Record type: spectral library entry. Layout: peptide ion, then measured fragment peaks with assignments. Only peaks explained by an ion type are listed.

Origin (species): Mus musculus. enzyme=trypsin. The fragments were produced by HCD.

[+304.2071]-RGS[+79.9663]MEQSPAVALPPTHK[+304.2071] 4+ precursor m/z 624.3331
```text
MZ:110.0709 int:9 annotation:immonium H,
MZ:268.1650 int:10 annotation:internal PAV,
MZ:294.6924 int:31 annotation:y2^2,
MZ:296.1598 int:9 annotation:internal PPT,
MZ:305.2137 int:10 annotation:intact tag,
MZ:393.7424 int:28 annotation:y4^2,
MZ:442.2686 int:100 annotation:y5^2,
MZ:451.3190 int:62 annotation:y1,
MZ:473.2114 int:9 annotation:b5^2,
MZ:531.7682 int:16 annotation:b7-H3PO4^2,
MZ:537.2409 int:16 annotation:b6^2,
MZ:571.7514 int:42 annotation:b7-H2O^2,
MZ:580.7565 int:27 annotation:b7^2,
MZ:588.3774 int:30 annotation:y2,
MZ:615.8129 int:52 annotation:b9-H3PO4^2,
MZ:620.2777 int:8 annotation:b8-H2O^2,
MZ:664.8015 int:90 annotation:b9^2,
MZ:665.3475 int:34 annotation:b10-H3PO4^2,
MZ:689.4250 int:25 annotation:y3,
MZ:700.8653 int:28 annotation:b11-H3PO4^2,
MZ:701.3672 int:37 annotation:b11-H3PO4^2 13C,
MZ:714.3359 int:38 annotation:b10^2,
MZ:714.8369 int:42 annotation:b10^2 13C,
MZ:749.8539 int:37 annotation:b11^2,
MZ:786.4773 int:46 annotation:y4,
MZ:883.5295 int:41 annotation:y5
```
Confidence: strong, 85%
Runners-up: [+304.2071]-RGSMEQS[+79.9663]PAVALPPTHK[+304.2071]: very weak, 15%

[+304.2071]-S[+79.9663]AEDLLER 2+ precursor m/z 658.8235
```text
MZ:158.0920 int:4 annotation:y1-NH3,
MZ:175.1184 int:26 annotation:y1,
MZ:287.1341 int:4 annotation:y2-NH3,
MZ:305.2135 int:7 annotation:intact tag,
MZ:400.2180 int:5 annotation:y3-NH3,
MZ:530.3281 int:43 annotation:y4,
MZ:609.8344 int:100 annotation:p-H3PO4^2,
MZ:645.3550 int:11 annotation:y5,
MZ:689.3409 int:21 annotation:b4-H3PO4,
MZ:787.3181 int:5 annotation:b4,
MZ:802.4248 int:9 annotation:b5-H3PO4,
MZ:845.4339 int:7 annotation:y7,
MZ:915.5089 int:6 annotation:b6-H3PO4
```
Confidence: very strong, 99%